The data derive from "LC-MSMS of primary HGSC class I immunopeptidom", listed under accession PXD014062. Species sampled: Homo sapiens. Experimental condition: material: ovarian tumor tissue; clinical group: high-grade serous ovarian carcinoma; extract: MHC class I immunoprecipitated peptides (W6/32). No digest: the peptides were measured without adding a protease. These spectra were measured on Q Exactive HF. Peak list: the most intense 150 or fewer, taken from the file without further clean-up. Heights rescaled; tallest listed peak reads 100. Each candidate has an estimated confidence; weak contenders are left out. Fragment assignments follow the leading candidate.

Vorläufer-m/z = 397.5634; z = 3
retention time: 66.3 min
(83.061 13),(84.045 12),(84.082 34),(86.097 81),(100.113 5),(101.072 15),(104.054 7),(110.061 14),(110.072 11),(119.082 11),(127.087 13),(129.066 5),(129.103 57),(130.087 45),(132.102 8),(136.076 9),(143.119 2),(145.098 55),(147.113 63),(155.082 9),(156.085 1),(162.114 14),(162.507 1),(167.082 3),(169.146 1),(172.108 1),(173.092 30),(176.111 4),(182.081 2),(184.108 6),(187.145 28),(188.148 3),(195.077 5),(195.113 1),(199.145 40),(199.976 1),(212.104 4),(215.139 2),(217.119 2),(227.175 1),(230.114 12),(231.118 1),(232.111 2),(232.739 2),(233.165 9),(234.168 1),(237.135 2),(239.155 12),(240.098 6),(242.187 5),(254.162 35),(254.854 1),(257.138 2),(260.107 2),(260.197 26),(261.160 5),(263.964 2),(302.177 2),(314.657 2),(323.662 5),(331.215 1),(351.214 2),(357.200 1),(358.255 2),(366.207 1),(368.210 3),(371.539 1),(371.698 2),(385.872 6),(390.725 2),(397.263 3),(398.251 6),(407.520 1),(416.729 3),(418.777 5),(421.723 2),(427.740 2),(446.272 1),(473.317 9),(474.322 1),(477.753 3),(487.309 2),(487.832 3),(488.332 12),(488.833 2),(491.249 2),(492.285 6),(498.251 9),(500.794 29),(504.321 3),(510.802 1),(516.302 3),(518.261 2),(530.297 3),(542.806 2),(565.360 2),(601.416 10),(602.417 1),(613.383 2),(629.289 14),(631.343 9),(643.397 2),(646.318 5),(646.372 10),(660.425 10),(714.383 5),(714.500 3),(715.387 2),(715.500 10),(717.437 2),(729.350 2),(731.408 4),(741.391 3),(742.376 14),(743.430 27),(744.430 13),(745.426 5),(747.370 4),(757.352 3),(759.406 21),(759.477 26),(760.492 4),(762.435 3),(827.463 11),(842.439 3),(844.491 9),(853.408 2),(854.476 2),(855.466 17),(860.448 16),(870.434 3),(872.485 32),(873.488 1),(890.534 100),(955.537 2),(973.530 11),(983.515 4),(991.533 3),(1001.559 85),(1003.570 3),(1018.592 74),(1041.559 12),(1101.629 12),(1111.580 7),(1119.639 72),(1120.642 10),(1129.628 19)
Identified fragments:
ion	m/z
y1 +K	147.113
y2 +L	260.197
y3 2+ +I	187.145
y4 +M	504.321
y5 +R	660.425
y7 +MV	890.534
y8 +Q	1018.592
y9 +T	1119.639
b2 +AT	173.092
y1-H2O	129.103
y1-NH3	130.087
y2-H2O	242.187
y5-NH3	643.397
y8-NH3	1001.559
y9-H2O	1101.629
b2-H2O	155.082
a2	145.098
internal TQ-H2O	212.104
internal IL	227.175
internal TQ	230.114
internal MV	231.118
internal QM-CO	232.111
internal QM	260.107
internal MVRM	518.261
imm. Q-NH3	84.045
imm. K-NH3	84.082
imm. L/I	86.097
imm. Q	101.072
imm. M	104.054
b2-H2O 13C	156.085
y9 13C	1120.642
Likeliest peptide: ATQMVRMILK, 0.99
Modifications: none | Calculated mass: 1189.6675 Da | Mass error: +0.7 ppm | Bonds covered: 8 of 9 | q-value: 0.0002 | From protein: T-complex protein 1 subunit epsilon (CCT5, P48643) | Location: 520-529 | Order not shown by the fragments: M4-V5